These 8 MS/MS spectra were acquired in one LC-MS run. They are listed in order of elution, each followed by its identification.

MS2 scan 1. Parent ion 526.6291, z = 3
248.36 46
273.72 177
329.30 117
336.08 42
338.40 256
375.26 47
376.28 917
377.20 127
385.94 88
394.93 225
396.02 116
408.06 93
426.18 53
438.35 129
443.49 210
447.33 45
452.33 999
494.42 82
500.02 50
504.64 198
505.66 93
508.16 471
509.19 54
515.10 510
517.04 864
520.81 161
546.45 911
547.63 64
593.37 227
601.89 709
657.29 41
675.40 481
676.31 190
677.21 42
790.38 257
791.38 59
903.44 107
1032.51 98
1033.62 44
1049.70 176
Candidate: [TMT6plex]-QSAC[Carbamidomethyl]NLEK[Acetyl]K[TMT6plex]
Confidence in the match: 99%
Next best: none
Assigned peaks:
248.36 46 ?
273.72 177 y2²⁺
329.30 117 ?
336.08 42 ?
338.40 256 y3²⁺
375.26 47 ?
376.28 917 y1
377.20 127 y1+i
385.94 88 y4-H2O²⁺
394.93 225 y4²⁺
396.02 116 ?
408.06 93 ?
426.18 53 ?
438.35 129 ?
443.49 210 b6-H2O²⁺ or y5-NH3²⁺
447.33 45 ?
452.33 999 ?
494.42 82 ?
500.02 50 ?
504.64 198 ?
505.66 93 ?
508.16 471 ?
509.19 54 ?
515.10 510 ?
517.04 864 b7²⁺
520.81 161 parent-H2O³⁺
546.45 911 y2
547.63 64 y2+i
593.37 227 ?
601.89 709 b8²⁺
657.29 41 ?
675.40 481 y3
676.31 190 ?
677.21 42 ?
790.38 257 b5
791.38 59 b5+i
903.44 107 b6
1032.51 98 b7
1033.62 44 b7+i
1049.70 176 ?

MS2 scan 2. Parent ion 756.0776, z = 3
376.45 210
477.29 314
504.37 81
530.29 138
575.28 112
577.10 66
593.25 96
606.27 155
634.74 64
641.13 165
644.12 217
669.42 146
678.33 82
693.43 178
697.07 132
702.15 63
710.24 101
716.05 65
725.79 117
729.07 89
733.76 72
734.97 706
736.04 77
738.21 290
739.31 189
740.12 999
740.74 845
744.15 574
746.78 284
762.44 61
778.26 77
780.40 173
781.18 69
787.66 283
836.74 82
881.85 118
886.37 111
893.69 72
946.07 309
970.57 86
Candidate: [TMT6plex]-ETPSATK[Acetyl]QATSISSETK[TMT6plex]
Confidence in the match: 99%
Next best: none
Assigned peaks:
376.45 210 y1
477.29 314 y2
504.37 81 ?
530.29 138 ?
575.28 112 ?
577.10 66 y9²⁺
593.25 96 b9²⁺
606.27 155 y3
634.74 64 b10-H2O²⁺
641.13 165 y10²⁺
644.12 217 b10²⁺ or b4
669.42 146 ?
678.33 82 b11-H2O²⁺
693.43 178 y4
697.07 132 ?
702.15 63 ?
710.24 101 ?
716.05 65 ?
725.79 117 y11²⁺
729.07 89 ?
733.76 72 ?
734.97 706 b12-H2O²⁺
736.04 77 ?
738.21 290 ?
739.31 189 ?
740.12 999 ?
740.74 845 ?
744.15 574 b12²⁺
746.78 284 ?
762.44 61 y5-H2O
778.26 77 ?
780.40 173 y5
781.18 69 ?
787.66 283 b13²⁺
836.74 82 ?
881.85 118 ?
886.37 111 ?
893.69 72 y6
946.07 309 b16²⁺
970.57 86 ?

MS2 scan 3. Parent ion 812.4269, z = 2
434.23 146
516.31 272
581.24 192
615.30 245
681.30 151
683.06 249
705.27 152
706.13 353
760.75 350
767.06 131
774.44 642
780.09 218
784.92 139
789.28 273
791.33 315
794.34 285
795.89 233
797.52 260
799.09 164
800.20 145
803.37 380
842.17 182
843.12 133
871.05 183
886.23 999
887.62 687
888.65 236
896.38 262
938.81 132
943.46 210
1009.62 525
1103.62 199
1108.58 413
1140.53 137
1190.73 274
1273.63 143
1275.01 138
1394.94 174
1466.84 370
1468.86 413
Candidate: [TMT6plex]-GFSC[Carbamidomethyl]GSAIVGGGK[Acetyl]R
Confidence in the match: 99%
Next best: none
Assigned peaks:
434.23 146 b2
516.31 272 y5
581.24 192 ?
615.30 245 y6
681.30 151 b4
683.06 249 ?
705.27 152 ?
706.13 353 ?
760.75 350 ?
767.06 131 ?
774.44 642 ?
780.09 218 ?
784.92 139 ?
789.28 273 ?
791.33 315 ?
794.34 285 ?
795.89 233 ?
797.52 260 a6
799.09 164 ?
800.20 145 ?
803.37 380 parent-H2O²⁺
842.17 182 ?
843.12 133 ?
871.05 183 ?
886.23 999 y9
887.62 687 ?
888.65 236 ?
896.38 262 b7
938.81 132 ?
943.46 210 y10
1009.62 525 b8
1103.62 199 y11
1108.58 413 b9
1140.53 137 ?
1190.73 274 y12
1273.63 143 ?
1275.01 138 ?
1394.94 174 ?
1466.84 370 ?
1468.86 413 ?

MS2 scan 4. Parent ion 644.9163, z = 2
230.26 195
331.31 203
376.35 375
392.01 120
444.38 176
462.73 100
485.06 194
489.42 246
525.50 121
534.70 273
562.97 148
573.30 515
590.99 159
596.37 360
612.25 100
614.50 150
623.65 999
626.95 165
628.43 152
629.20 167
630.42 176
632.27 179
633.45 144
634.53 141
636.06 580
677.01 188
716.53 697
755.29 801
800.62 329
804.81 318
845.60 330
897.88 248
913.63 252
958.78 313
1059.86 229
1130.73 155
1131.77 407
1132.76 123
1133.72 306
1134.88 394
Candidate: [TMT6plex]-TLEGK[Acetyl]LK[TMT6plex]
Confidence in the match: 99%
Next best: none
Assigned peaks:
230.26 195 ?
331.31 203 b1
376.35 375 y1
392.01 120 ?
444.38 176 b2
462.73 100 ?
485.06 194 ?
489.42 246 y2
525.50 121 ?
534.70 273 ?
562.97 148 ?
573.30 515 b3
590.99 159 ?
596.37 360 ?
612.25 100 ?
614.50 150 ?
623.65 999 ?
626.95 165 ?
628.43 152 ?
629.20 167 ?
630.42 176 b4
632.27 179 ?
633.45 144 ?
634.53 141 ?
636.06 580 parent-H2O²⁺
677.01 188 ?
716.53 697 y4
755.29 801 ?
800.62 329 b5
804.81 318 ?
845.60 330 y5
897.88 248 ?
913.63 252 b6
958.78 313 y6
1059.86 229 ?
1130.73 155 ?
1131.77 407 ?
1132.76 123 ?
1133.72 306 ?
1134.88 394 ?

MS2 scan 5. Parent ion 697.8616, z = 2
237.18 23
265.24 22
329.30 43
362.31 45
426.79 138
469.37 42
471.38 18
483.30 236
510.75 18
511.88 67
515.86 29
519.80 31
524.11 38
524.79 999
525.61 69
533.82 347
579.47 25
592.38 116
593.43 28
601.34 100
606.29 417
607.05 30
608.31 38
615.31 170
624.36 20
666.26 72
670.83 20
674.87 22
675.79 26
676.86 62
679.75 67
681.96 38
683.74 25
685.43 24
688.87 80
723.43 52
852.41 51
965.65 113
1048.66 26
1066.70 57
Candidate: [TMT6plex]-AK[Acetyl]HDELTYF
Confidence in the match: 99%
Next best: none
Assigned peaks:
237.18 23 ?
265.24 22 ?
329.30 43 y2
362.31 45 ?
426.79 138 b5²⁺
469.37 42 ?
471.38 18 b2
483.30 236 b6²⁺
510.75 18 ?
511.88 67 ?
515.86 29 ?
519.80 31 ?
524.11 38 ?
524.79 999 ?
525.61 69 ?
533.82 347 b7²⁺
579.47 25 ?
592.38 116 ?
593.43 28 ?
601.34 100 ?
606.29 417 ?
607.05 30 ?
608.31 38 b3
615.31 170 b8²⁺
624.36 20 ?
666.26 72 ?
670.83 20 ?
674.87 22 ?
675.79 26 ?
676.86 62 ?
679.75 67 ?
681.96 38 ?
683.74 25 ?
685.43 24 ?
688.87 80 ?
723.43 52 b4
852.41 51 b5
965.65 113 b6
1048.66 26 b7-H2O
1066.70 57 b7

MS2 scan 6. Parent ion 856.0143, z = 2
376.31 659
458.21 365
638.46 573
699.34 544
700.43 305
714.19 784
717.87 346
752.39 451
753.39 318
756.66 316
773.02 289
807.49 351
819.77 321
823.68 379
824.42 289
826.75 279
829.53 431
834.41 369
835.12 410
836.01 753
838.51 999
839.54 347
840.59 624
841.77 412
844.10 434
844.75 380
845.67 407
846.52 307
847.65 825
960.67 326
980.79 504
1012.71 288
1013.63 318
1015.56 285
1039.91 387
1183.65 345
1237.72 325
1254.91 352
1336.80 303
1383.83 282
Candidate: [TMT6plex]-VEAK[Acetyl]FINYVK[TMT6plex]
Confidence in the match: 99%
Next best: none
Assigned peaks:
376.31 659 y1
458.21 365 b2
638.46 573 y3
699.34 544 b4
700.43 305 b4+i
714.19 784 ?
717.87 346 ?
752.39 451 y4
753.39 318 ?
756.66 316 ?
773.02 289 ?
807.49 351 ?
819.77 321 ?
823.68 379 ?
824.42 289 ?
826.75 279 ?
829.53 431 ?
834.41 369 ?
835.12 410 ?
836.01 753 ?
838.51 999 ?
839.54 347 ?
840.59 624 ?
841.77 412 ?
844.10 434 ?
844.75 380 ?
845.67 407 ?
846.52 307 ?
847.65 825 ?
960.67 326 ?
980.79 504 ?
1012.71 288 y6
1013.63 318 ?
1015.56 285 ?
1039.91 387 ?
1183.65 345 ?
1237.72 325 ?
1254.91 352 ?
1336.80 303 ?
1383.83 282 ?

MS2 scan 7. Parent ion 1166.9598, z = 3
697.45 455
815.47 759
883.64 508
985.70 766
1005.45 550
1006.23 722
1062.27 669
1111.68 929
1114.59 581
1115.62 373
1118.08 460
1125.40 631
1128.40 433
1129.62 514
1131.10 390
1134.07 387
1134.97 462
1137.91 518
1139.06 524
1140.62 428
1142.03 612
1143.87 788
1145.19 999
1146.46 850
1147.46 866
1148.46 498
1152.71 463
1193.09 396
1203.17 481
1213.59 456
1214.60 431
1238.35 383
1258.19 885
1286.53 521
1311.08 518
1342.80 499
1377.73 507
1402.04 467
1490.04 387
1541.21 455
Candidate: [TMT6plex]-GPVTIPYPLFQSHVEDLYVEGLPEGIPFR
Confidence in the match: 90%
Next best: none
Assigned peaks:
697.45 455 b5
815.47 759 y7
883.64 508 b14²⁺
985.70 766 y9 or y17²⁺
1005.45 550 b16²⁺
1006.23 722 ?
1062.27 669 b17²⁺
1111.68 929 ?
1114.59 581 y10
1115.62 373 y10+i
1118.08 460 ?
1125.40 631 ?
1128.40 433 ?
1129.62 514 ?
1131.10 390 ?
1134.07 387 ?
1134.97 462 ?
1137.91 518 ?
1139.06 524 ?
1140.62 428 ?
1142.03 612 ?
1143.87 788 b18²⁺
1145.19 999 ?
1146.46 850 ?
1147.46 866 ?
1148.46 498 ?
1152.71 463 ?
1193.09 396 b19²⁺
1203.17 481 ?
1213.59 456 y11
1214.60 431 y11+i
1238.35 383 ?
1258.19 885 ?
1286.53 521 b21²⁺
1311.08 518 ?
1342.80 499 b22²⁺
1377.73 507 ?
1402.04 467 y24²⁺
1490.04 387 y13
1541.21 455 b26²⁺

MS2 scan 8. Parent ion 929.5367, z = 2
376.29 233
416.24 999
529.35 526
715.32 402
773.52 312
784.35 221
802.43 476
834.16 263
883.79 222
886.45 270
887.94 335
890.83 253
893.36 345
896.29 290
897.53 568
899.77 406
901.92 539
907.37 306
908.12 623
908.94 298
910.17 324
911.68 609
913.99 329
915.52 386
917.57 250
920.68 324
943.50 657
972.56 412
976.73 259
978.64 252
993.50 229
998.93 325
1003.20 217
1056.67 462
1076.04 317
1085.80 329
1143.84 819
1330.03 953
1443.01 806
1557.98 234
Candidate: [TMT6plex]-ADIWSLGITAIELAR
Confidence in the match: 99%
Next best: none
Assigned peaks:
376.29 233 ?
416.24 999 b2
529.35 526 b3
715.32 402 b4
773.52 312 y7
784.35 221 b5-H2O
802.43 476 b5
834.16 263 ?
883.79 222 ?
886.45 270 y8
887.94 335 ?
890.83 253 ?
893.36 345 ?
896.29 290 ?
897.53 568 b6-H2O
899.77 406 ?
901.92 539 ?
907.37 306 ?
908.12 623 ?
908.94 298 ?
910.17 324 ?
911.68 609 ?
913.99 329 ?
915.52 386 b6
917.57 250 ?
920.68 324 parent-H2O²⁺
943.50 657 y9
972.56 412 b7
976.73 259 ?
978.64 252 ?
993.50 229 ?
998.93 325 ?
1003.20 217 ?
1056.67 462 y10
1076.04 317 ?
1085.80 329 ?
1143.84 819 y11
1330.03 953 ?
1443.01 806 y13
1557.98 234 y14

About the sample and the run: The biological source of the sample is Homo sapiens. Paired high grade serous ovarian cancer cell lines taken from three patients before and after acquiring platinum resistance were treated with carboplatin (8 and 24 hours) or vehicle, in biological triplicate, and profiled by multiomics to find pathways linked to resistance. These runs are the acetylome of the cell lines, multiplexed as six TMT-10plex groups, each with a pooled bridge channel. Cell lysates digested, acetyl-lysine peptides enriched with an antibody, TMT-10plex labelled with a pooled bridge channel, analysed by LC-MS/MS on an Orbitrap Fusion. Sample details: material: cells; health: high grade serous ovarian cancer; extract: acetyl-lysine peptide enrichment (acetylome); multiplexed conditions: cell line pairs (platinum-sensitive and resistant), carboplatin 8 h, 24 h or vehicle, plus bridge channel. Digestion protease: trypsin. Mass spectrometer: Orbitrap Fusion. Fragmentation method: CID. Fragment masses are of low resolution, good to about 0.5 m/z.